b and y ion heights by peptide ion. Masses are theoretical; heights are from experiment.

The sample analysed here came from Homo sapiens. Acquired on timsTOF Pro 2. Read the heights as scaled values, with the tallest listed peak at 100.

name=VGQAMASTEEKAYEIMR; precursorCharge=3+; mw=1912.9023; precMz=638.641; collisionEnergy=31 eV
306.159(25%) y2
356.178(100%) y5^2
419.243(29%) y3
520.266(66%) y8^2
548.286(27%) y4
635.311(75%) y10^2
711.349(14%) y5
714.345(69%) y12^2
779.866(24%) y13^2
782.387(53%) y6
815.384(74%) y14^2
907.924(73%) y16^2
910.482(57%) y7
1269.614(12%) y10
1356.646(52%) y11
1427.683(12%) y12

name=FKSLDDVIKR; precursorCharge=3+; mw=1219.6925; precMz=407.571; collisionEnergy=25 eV
276.171(100%) b2
416.298(53%) y3
473.272(22%) y8^2
537.319(59%) y9^2
630.393(25%) y5
745.420(55%) y6

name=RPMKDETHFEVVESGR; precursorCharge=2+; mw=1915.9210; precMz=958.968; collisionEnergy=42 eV
319.172(100%) y3
513.297(33%) b4
547.283(16%) y5
628.324(14%) b5
646.352(36%) y6
757.366(31%) b6
1160.569(46%) y10
1289.612(20%) y11
1663.774(14%) y14

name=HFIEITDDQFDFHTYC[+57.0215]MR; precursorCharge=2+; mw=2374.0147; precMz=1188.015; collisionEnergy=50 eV
398.219(44%) b3
466.190(15%) y3
527.261(100%) b4
640.345(70%) b5
1014.428(38%) y7
1634.636(28%) y12

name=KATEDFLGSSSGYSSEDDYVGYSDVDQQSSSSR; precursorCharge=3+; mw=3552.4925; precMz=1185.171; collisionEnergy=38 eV
390.186(46%) y7^2
436.215(100%) y4
523.247(22%) y5
651.306(22%) y6
679.795(98%) y12^2
708.305(64%) y13^2
757.840(82%) y14^2
805.409(62%) b7
894.391(70%) y8
1069.955(52%) b20^2
1098.466(66%) b21^2
1123.527(60%) b11
1179.998(70%) b22^2
1195.519(60%) y11
1215.994(52%) y22^2
1223.514(22%) b23^2
1259.510(54%) y23^2
1330.562(84%) b25^2
1346.542(68%) y25^2
1375.053(20%) y26^2
1415.603(28%) y13
1514.672(20%) y14
1562.642(58%) y29^2

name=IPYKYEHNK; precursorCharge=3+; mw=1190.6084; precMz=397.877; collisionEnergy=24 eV
398.215(30%) y3
491.243(100%) y7^2
527.257(67%) y4
539.769(84%) y8^2
690.321(54%) y5
818.416(87%) y6
981.479(16%) y7

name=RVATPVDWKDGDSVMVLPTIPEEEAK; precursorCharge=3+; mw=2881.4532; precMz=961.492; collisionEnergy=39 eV
327.214(31%) b3
347.193(73%) y3
408.211(42%) y7^2
428.262(74%) b4
476.235(38%) y4
507.261(64%) y9^2
563.803(25%) y10^2
584.809(29%) b10^2
624.383(83%) b6
670.833(38%) b12^2
702.330(21%) y6
739.410(35%) b7
815.415(71%) y7
878.938(40%) b16^2
925.489(20%) b8
935.480(34%) b17^2
1013.515(53%) y9
1053.584(46%) b9
1072.533(21%) y19^2
1126.599(8%) y10
1204.120(51%) b22^2
1225.667(26%) y11
1228.107(100%) y22^2
1356.708(44%) y12

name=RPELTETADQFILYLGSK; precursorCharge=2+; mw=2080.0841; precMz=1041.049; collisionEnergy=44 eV
291.166(100%) y3
383.204(51%) b3
567.314(94%) y5
726.378(22%) b6
793.482(19%) y7
1013.490(41%) b9
1068.609(17%) y9
1288.617(76%) b11
1514.785(78%) b13

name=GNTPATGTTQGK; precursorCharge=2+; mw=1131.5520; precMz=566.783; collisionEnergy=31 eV
204.134(34%) y2
273.119(44%) b3
332.193(23%) y3
370.172(45%) b4
433.241(37%) y4
441.209(5%) b5
534.288(31%) y5
542.257(11%) b6
591.310(100%) y6
599.278(20%) b7
692.357(68%) y7
763.394(70%) y8
860.447(87%) y9
961.495(25%) y10

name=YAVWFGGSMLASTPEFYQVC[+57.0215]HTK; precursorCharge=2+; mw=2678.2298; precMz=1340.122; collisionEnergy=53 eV
644.318(100%) y5
724.345(33%) b6
868.399(17%) b8
999.439(41%) b9
1112.523(68%) b10
1183.560(87%) b11
1211.551(43%) y9
1308.604(81%) y10
1371.640(17%) b13
1409.652(21%) y11
1496.684(36%) y12
1567.721(56%) y13

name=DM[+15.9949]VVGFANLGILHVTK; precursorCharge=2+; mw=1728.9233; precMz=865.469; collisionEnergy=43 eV
263.070(100%) b2
362.138(94%) b3
461.206(16%) b4
484.288(42%) y4
597.372(35%) y5
710.456(40%) y6
767.477(18%) y7
880.561(18%) y8
1212.710(18%) y11
1269.731(61%) y12
1368.800(21%) y13

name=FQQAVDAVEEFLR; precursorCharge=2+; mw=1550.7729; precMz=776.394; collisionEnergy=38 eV
276.134(97%) b2
404.193(100%) b3
435.271(76%) y3
475.230(99%) b4
564.314(16%) y4
574.298(38%) b5
693.357(54%) y5
792.425(53%) y6
863.462(99%) y7
978.489(76%) y8
988.473(16%) b9
1077.557(16%) y9
1117.516(50%) b10
1148.595(79%) y10
1276.653(96%) y11

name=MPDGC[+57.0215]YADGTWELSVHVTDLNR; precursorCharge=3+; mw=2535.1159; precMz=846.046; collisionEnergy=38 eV
344.127(38%) b3
401.149(22%) b4
402.246(34%) y3
427.728(43%) y7^2
477.262(51%) y8^2
517.273(29%) y4
520.778(88%) y9^2
561.180(25%) b5
577.320(26%) y10^2
618.321(33%) y5
641.841(13%) y11^2
717.389(37%) y6
724.243(55%) b6
734.881(27%) y12^2
785.405(53%) y13^2
795.280(63%) b7
813.915(23%) y14^2
854.448(40%) y7
871.429(33%) y15^2
906.947(45%) y16^2
910.307(12%) b8
910.374(28%) b16^2
988.479(100%) y17^2
1040.548(40%) y9
1067.946(49%) b19^2
1068.376(11%) b10
1097.005(46%) y19^2
1124.488(14%) b20^2
1153.632(44%) y10
1154.519(28%) y20^2
1203.045(31%) y21^2
1254.455(12%) b11
1282.675(11%) y11
1383.498(28%) b12
1496.582(12%) b13
1682.682(30%) b15